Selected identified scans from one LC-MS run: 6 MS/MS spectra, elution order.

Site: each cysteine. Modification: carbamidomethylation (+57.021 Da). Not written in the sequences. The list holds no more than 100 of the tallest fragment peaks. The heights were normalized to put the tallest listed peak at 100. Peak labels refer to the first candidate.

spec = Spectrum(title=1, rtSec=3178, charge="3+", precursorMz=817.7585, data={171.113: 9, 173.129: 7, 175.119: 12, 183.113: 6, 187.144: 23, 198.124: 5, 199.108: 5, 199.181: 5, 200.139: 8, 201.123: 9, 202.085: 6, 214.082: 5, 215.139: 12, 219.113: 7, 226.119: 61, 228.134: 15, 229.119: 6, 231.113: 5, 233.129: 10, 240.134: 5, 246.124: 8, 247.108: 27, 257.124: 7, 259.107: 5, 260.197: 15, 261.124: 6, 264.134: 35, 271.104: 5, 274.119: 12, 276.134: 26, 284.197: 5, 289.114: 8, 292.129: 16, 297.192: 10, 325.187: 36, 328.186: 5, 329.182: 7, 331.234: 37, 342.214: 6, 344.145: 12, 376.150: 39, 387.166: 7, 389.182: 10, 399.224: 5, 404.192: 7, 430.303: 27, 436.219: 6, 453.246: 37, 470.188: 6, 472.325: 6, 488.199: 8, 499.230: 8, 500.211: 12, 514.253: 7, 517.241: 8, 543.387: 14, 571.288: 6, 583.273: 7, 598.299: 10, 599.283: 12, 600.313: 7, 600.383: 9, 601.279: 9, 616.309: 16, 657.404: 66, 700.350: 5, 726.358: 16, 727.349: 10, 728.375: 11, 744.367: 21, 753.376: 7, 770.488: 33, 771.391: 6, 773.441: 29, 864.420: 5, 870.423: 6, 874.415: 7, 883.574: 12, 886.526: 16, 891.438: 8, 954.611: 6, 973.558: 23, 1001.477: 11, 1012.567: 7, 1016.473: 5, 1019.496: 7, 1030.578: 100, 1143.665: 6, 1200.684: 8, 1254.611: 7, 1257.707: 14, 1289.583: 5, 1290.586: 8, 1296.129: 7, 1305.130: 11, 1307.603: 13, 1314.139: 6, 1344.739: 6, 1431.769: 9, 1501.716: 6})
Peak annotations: y10+ 1030.58; PQ internal 226.12; y3+ 331.23; PQVQ internal 453.25; PQV internal 325.19; a2+ 264.13; y7+ 773.44; y4+ 430.30; QF internal 276.13; y9+ 973.56; b6+ 744.37; b2+ 292.13; b6-H2O+ 726.36; b5+ 616.31; y8+ 886.53; y2+ 260.20; QV internal 228.13; y13+ 1257.71; y5+ 543.39; b12+ 1307.60; LDD internal 344.15; b4-NH3+ 500.21; b5-NH3+ 599.28; b2-H2O+ 274.12; b8-H2O+ 1001.48; PQVQFQ internal 728.38; YP-CO internal 233.13; b3+ 389.18; b5-H2O+ 598.30; b6-NH3+ 727.35; GI internal 171.11; y15+ 1431.77; SL internal 201.12; QV-CO internal 200.14; b7+ 891.44; y12+ 1200.68; SSGG internal 289.11; b4-H2O+ 499.23; b4+ 517.24; b12-NH3+ 1290.59; y10-H2O+ 1012.57; PQVQF internal 600.31; b7-NH3+ 874.42; QFQ internal 404.19; SL-CO internal 173.13; b8+ 1019.50; LD internal 229.12; y14+ 1344.74; y11+ 1143.67; SL-H2O internal 183.11; YP internal 261.12; DIVA internal 399.22; IVA internal 284.20; DIV internal 328.19; b12-H2O+ 1289.58; PQ-CO internal 198.12
Candidates: {"QYPQVQFQSSGGIGSLDDIVALK isolated at M+1": "99%"}
Modifications: none
Molecular formula: C109H172N28O36
Matched intensity: 65%
Backbone bonds with an ion: 19 of 22
Protein match: 1-(5-phosphoribosyl)-5-[(5-phosphoribosylamino)methylideneamino] imidazole-4-carboxamide isomerase (hisA, B6EJ92)
Stretches of unproven order: Q1-Y2, L22-K23

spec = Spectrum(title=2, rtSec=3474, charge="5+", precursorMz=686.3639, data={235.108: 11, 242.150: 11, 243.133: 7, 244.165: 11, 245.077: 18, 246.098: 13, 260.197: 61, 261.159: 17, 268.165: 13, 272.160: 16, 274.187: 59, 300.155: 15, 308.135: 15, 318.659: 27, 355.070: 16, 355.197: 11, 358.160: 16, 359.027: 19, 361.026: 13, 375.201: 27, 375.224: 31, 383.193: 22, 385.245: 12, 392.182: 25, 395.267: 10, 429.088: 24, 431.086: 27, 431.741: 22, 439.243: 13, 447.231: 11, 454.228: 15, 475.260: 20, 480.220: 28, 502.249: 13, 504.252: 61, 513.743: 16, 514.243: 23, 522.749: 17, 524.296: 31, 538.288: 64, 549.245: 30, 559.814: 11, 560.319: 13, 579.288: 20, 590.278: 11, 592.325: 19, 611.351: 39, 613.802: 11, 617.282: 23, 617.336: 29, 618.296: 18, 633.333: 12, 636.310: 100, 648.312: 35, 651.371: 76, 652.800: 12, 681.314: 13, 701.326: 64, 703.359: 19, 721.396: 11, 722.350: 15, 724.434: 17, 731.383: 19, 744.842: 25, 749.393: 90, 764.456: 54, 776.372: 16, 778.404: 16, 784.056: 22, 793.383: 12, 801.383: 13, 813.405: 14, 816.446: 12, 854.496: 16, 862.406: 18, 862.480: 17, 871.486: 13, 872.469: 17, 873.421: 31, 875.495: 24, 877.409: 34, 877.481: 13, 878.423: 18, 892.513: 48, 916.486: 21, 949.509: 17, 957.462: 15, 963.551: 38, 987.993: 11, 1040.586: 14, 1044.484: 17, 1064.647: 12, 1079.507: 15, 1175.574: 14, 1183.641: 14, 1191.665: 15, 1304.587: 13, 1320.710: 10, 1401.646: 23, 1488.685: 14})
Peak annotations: b7+ 636.31; b8+ 749.39; y5+ 651.37; y4+ 538.29; y2+ 260.20; y6+ 764.46; y7+ 892.51; y8+ 963.55; y3+ 375.22; b5+ 480.22; b8++ 375.20; b7++ 318.66; DIY internal 392.18; y7-NH3+ 875.50; b22+++ 784.06; b9++ 431.74; b10++ 475.26; b6+ 579.29; b8-H2O+ 731.38; b7-H2O+ 618.30; b9+ 862.48; b10+ 949.51; IED internal 358.16; DLA internal 300.16; b3-H2O+ 308.14; y10+ 1191.67; b22++ 1175.57; PPPHHD internal 681.31; TPGV internal 355.20; b19-H2O++ 987.99; a8+ 721.40; y11+ 1320.71
Candidates: {"HSTPGVGLISPPPHHDIYSIEDLAQLIYDLK isolated at M+2": "99%"}
Modifications: none
Molecular formula: C157H241N39O47
Matched intensity: 43%
Backbone bonds with an ion: 16 of 30
Protein match: Glutamate synthase [NADPH] large chain (gltB, B6EKZ4)
Stretches of unproven order: H1-G5, P11-I20, L30-K31

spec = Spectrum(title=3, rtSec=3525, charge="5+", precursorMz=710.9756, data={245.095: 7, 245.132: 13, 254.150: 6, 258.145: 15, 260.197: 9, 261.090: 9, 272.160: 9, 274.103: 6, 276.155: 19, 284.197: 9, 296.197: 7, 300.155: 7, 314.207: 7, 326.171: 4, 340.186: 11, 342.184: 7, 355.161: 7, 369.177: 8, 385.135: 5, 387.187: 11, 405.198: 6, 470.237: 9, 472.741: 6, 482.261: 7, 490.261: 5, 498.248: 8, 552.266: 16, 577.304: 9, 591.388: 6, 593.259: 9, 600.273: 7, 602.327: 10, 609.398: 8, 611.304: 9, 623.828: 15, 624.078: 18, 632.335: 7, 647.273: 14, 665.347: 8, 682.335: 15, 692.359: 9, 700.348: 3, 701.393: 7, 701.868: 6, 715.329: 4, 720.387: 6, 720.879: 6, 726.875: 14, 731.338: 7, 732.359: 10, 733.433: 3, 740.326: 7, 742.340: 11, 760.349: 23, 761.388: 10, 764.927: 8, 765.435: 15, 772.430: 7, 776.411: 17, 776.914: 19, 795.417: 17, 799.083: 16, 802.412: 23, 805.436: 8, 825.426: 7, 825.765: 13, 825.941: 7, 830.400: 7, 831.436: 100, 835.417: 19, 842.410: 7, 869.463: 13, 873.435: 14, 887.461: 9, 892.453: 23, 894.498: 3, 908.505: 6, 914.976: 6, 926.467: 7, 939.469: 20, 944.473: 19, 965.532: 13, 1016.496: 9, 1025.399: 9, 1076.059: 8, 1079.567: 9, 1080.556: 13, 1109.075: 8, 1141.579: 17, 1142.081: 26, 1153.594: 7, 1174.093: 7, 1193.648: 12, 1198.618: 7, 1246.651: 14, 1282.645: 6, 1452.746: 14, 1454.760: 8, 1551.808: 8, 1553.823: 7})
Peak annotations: y21+++ 831.44; y19++ 13C 1142.08; b7+ 760.35; y6+ 802.41; y7+ 939.47; b9+ 944.47; y2+ 276.16; y13++ 13C 776.91; y13++ 776.41; y19++ 1141.58; y20+++ 799.08; y4+ 552.27; y2-H2O+ 258.15; y12+ 1452.75; b6+ 647.27; y12++ 726.88; y21++ 1246.65; b8+ 873.44; b2+ 245.13; b7-H2O+ 742.34; y3-H2O+ 387.19; a7+ 732.36; y19+++ 761.39; ME internal 261.09; y7++ 470.24; y9++ 577.30; GIL internal 284.20; y13+ 1551.81; y5+ 665.35; y18++ 1076.06; EGI internal 300.16; y14++ 825.94; PLMEE internal 600.27; b9-H2O+ 926.47; PLM internal 342.18; y9+ 1153.59; b22++ 1198.62; y3+ 405.20; y10+ 1282.65; SEG internal 274.10
Candidates: {"LMESEGILAIPLMEENKVVGLETLHHLFEEK isolated at M+2": "99%"}
Modifications: none
Molecular formula: C159H258N38O49S2
Matched intensity: 53%
Backbone bonds with an ion: 20 of 30
Protein match: Nucleotidyl transferase (VSAL_I0167, B6EPC4)
Stretches of unproven order: L1-M2, E3-G6, E14-K17, G20-L21, T23-L24, E30-K31

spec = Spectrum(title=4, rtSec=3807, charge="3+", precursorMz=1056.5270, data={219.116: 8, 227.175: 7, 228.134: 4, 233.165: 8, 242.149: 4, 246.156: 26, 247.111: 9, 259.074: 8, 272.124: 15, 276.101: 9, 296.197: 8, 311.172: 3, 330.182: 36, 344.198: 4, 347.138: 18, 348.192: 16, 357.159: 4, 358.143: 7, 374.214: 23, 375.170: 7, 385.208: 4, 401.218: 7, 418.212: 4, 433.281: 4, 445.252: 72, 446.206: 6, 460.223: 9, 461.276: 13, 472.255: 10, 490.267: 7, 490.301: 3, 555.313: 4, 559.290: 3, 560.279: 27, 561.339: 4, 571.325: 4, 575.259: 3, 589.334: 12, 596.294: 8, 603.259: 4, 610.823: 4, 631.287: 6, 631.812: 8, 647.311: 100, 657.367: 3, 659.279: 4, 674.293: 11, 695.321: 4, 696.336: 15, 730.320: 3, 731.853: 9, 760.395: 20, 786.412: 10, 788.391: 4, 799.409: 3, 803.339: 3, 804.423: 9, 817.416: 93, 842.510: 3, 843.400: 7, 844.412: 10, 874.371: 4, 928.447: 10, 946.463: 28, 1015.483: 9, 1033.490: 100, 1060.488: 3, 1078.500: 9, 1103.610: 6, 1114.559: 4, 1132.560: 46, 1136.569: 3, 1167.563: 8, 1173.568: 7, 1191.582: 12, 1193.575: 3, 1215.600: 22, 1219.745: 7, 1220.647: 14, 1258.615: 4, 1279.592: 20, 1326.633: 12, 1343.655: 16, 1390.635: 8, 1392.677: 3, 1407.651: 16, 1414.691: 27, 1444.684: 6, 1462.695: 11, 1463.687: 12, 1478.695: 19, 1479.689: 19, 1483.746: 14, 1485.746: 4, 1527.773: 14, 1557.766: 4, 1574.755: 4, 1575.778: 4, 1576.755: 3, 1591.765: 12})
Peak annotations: y6+ 647.31; y10+ 1033.49; y8+ 817.42; y4+ 445.25; y11+ 1132.56; b3-H2O+ 330.18; y9+ 946.46; y14-CH4SO+ 1414.69; y5+ 560.28; y2+ 246.16; y3+ 374.21; y12-CH4SO+ 1215.60; y7+ 760.40; y12+ 1279.59; y14+ 13C 1479.69; y14+ 1478.70; AQM[Oxidation] internal 347.14; y13-CH4SO+ 1343.66; y13+ 1407.65; b3+ 348.19; AEA internal 272.12; y15-CH4SO+ 1527.77; b4+ 461.28; b6+ 589.33; y15+ 1591.77; b13+ 1191.58; b16+ 13C 1463.69; b16+ 1462.70; y9-H2O+ 928.45; y16-NH3++ 844.41; b9-H2O+ 786.41; b12+ 1078.50; y10-H2O+ 1015.48; M[Oxidation]V internal 247.11; IAQM[Oxidation] internal 460.22; b9+ 804.42; QM[Oxidation] internal 276.10; y13-NH3+ 1390.64; M[Oxidation]V-CO internal 219.12; II internal 227.18; b13-H2O+ 1173.57; QM[Oxidation]V internal 375.17; AQM[Oxidation]V internal 446.21; b16-H2O+ 1444.68; b6-H2O+ 571.33; b17-H2O+ 1557.77; a6+ 561.34; a4+ 433.28; y13-H2O++ 695.32; IAEA internal 385.21; y15-NH3+ 1574.76; LGA internal 242.15; b17+ 1575.78; b12-H2O+ 1060.49; y8-H2O+ 799.41
Candidates: {"VTFLGAGSAGCGIAEAIIAQM[Oxidation]VSEGISDAQAR isolated at M+1": "99%"}
Modifications: oxidation on M21
Molecular formula: C133H220N38O47S2
Matched intensity: 79%
Backbone bonds with an ion: 21 of 31
Protein match: NAD-dependent malic enzyme (maeA, B6EK11)
Stretches of unproven order: V1-F3, G5-A6, G7-A9, G10-G12, A14-A16, A31-R32

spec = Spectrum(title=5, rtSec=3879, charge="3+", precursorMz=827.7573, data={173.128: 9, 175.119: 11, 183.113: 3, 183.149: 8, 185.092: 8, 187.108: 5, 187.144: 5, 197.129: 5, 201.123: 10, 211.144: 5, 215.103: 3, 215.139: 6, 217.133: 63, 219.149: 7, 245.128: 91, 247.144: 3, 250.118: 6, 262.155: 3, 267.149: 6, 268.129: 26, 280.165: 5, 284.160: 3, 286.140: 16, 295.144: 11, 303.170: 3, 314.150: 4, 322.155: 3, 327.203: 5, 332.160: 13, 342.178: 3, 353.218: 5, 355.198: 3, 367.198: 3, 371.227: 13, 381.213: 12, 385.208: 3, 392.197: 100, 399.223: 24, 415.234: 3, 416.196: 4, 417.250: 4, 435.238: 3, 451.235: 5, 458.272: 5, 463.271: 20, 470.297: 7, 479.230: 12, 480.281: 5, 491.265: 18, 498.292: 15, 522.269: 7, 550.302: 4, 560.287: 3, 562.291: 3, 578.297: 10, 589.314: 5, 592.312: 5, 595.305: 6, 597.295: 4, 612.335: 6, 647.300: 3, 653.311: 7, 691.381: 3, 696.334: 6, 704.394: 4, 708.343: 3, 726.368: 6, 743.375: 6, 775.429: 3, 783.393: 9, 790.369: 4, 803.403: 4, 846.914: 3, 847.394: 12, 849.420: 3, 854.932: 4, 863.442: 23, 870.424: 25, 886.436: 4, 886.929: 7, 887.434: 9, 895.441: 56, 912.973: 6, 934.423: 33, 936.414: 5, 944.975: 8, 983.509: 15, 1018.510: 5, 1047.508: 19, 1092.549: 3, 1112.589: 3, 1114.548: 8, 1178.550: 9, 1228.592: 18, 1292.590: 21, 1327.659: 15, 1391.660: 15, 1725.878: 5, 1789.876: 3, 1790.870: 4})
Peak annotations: PFF internal 392.20; y16++ 895.44; y8+ 934.42; PST-H2O internal 268.13; y8-CH4SO+ 870.42; PSTI internal 399.22; y16-CH4SO++ 863.44; y11+ 1292.59; y9+ 1047.51; y11-CH4SO+ 1228.59; PFFV internal 491.27; PST internal 286.14; PSTIV internal 498.29; y12+ 1391.66; y12-CH4SO+ 1327.66; y9-CH4SO+ 983.51; SPF internal 332.16; SPFF internal 479.23; y7+ 847.39; y1+ 175.12; b2+ 201.12; y10+ 1178.55; y16-NH3++ 13C 887.43; a2+ 173.13; y7-CH4SO+ 783.39; y17++ 944.98; y10-CH4SO+ 1114.55; y4+ 522.27; y16-NH3++ 886.93; y5+ 653.31; y12++ 696.33; y17-CH4SO++ 912.97; y6-CH4SO+ 726.37; PSTIVN internal 612.34; y16-CH4SO+ 1725.88; IVN internal 327.20; b3-H2O+ 280.17; y18++ 1018.51; y5-CH4SO+ 589.31; y4-CH4SO+ 458.27; b5+ 592.31; SPF-H2O internal 314.15; y6+ 790.37; y16+ 13C 1790.87; y14++ 803.40; y16-H2O++ 886.44; y15++ 846.91; y16+ 1789.88; b2-H2O+ 183.11; VPS internal 284.16; b6+ 691.38; y2+ 322.16; y3+ 435.24; VPST internal 385.21
Candidates: {"ISPFFVPSTIVNMISGHMSIM[Oxidation]R isolated at M+1": "99%"}
Modifications: oxidation on M21
Molecular formula: C111H178N28O30S3
Matched intensity: 63%
Backbone bonds with an ion: 18 of 21
Protein match: 3-oxoacyl-[acyl-carrier-protein] synthase 2 (fabF, B6EJ01)
Stretches of unproven order: I1-S2, P3-F4, T9-I10

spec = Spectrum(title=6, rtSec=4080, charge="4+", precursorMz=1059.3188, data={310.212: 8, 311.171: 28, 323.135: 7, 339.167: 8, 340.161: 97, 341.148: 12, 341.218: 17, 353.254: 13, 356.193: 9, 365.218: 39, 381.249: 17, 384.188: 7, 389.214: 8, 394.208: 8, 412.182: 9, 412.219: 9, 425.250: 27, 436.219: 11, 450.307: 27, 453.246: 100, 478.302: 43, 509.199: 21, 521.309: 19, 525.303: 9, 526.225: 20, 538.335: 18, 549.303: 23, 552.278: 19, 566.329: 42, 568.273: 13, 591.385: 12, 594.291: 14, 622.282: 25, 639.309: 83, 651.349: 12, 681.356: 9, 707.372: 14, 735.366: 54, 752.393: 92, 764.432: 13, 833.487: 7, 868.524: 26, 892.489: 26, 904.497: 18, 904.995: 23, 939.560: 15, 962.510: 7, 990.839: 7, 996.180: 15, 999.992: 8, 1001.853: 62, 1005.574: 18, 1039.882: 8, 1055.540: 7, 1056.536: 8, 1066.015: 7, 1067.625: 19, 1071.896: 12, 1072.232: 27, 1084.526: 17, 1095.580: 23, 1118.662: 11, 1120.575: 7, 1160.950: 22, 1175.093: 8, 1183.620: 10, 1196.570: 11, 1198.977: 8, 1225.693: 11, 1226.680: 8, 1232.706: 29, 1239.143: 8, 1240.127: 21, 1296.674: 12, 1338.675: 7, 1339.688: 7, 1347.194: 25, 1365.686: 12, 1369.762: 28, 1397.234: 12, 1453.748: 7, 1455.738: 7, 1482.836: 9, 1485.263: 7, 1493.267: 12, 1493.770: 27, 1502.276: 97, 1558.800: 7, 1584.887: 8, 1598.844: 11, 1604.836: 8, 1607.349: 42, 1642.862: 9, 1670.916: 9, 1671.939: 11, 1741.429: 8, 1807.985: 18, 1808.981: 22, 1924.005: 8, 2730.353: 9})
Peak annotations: PQNL internal 453.25; PQN internal 340.16; y25++ 1502.28; b7+ 752.39; b6+ 639.31; y25+++ 1001.85; b7-NH3+ 735.37; PVAPI internal 478.30; PQNLL internal 566.33; y27++ 1607.35; PVAP internal 365.22; y10+ 1232.71; PNV internal 311.17; y11+ 1369.76; y25-NH3++ 1493.77; y27+++ 13C 1072.23; y7+ 892.49; y22++ 1347.19; b6-NH3+ 622.28; y28+++ 1095.58; y15++ 13C 905.00; y30+++ 1160.95; y15+ 13C 1808.98; y20++ 1240.13; b5-NH3+ 509.20; b5+ 526.23; y4+ 552.28; PIPNV internal 521.31; y15++ 904.50; y15+ 1807.99; y8+ 1005.57; LPVA internal 381.25; NLL internal 341.22; y6+ 764.43; y27+++ 1071.90; DPQ internal 341.15; y25-H2O++ 1493.27; y21++ 1296.67; y5+ 651.35; y9+ 1118.66; y27-NH3++ 1598.84; y28++ 1642.86; PNVTL internal 525.30; y14+ 1670.92; y12+ 1482.84; b4+ 412.18; PNVT internal 412.22; QNL internal 356.19; LPV internal 310.21; y3+ 389.21; a4+ 384.19; y22-NH3++ 1338.68; y24++ 1453.75
Candidates: {"ADPQNLLPVAPIPNVTLNQQWDHSTLHNLIQLVYDVR isolated at M+2": "99%"}
Modifications: none
Molecular formula: C191H299N53O56
Matched intensity: 73%
Backbone bonds with an ion: 23 of 36
Protein match: Erythronate-4-phosphate dehydrogenase (pdxB, B6EIW3)
Stretches of unproven order: A1-Q4, P8-V9, P11-I12, N14-V15, N18-D22, S24-T25, D35-R37

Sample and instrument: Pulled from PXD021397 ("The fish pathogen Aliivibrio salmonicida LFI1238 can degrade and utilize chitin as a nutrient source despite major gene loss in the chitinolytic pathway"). Source organism: Aliivibrio salmonicida LFI1238. Proteins were proteolysed with trypsin. The fragmentation method was HCD, and the measurements were made on Q Exactive.